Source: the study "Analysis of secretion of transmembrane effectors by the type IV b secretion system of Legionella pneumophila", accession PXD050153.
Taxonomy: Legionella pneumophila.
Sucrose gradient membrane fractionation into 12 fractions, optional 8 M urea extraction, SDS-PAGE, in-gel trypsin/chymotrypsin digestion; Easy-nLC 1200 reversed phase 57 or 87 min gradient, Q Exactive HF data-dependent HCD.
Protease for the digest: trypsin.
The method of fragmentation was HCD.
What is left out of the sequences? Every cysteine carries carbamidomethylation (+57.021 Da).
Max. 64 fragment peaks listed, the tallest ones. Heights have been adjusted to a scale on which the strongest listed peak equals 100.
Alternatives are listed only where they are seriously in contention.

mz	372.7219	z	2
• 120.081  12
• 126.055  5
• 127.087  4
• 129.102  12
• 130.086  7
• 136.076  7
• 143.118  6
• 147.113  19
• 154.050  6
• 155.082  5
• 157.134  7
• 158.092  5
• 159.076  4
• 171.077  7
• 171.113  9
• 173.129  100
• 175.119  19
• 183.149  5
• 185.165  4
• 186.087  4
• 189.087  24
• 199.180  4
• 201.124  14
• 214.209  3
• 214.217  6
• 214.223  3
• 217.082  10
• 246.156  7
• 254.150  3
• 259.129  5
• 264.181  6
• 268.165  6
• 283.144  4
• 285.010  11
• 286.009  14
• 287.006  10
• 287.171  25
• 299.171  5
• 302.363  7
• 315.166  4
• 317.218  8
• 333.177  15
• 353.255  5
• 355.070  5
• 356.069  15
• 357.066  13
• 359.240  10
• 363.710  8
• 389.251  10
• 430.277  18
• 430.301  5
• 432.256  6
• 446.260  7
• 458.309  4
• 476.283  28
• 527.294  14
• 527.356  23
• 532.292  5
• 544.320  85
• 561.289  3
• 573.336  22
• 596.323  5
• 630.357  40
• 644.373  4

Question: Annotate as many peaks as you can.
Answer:
mz,ion
158.092,y1-NH3
173.129,a2
175.119,y1
186.087,NA internal
201.124,b2
246.156,y2
287.171,a3
299.171,LNA internal
315.166,b3
359.240,y3
430.277,y4
527.294,y5-NH3
544.320,y5

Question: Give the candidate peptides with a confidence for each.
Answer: SLNALAR
Est. probability: 0.98

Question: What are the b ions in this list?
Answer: b2 and b3.

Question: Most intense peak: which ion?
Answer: Ion: a2. m/z: 173.129. Corresponds to the first 2 residues (SL), charge 1+, minus CO.

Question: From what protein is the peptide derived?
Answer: Amino acid permease (C3928_05560, A0A2S6F231), residues 319 to 325 (not unique: other genes encoding it, 4).

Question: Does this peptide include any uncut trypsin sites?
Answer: Count: 0.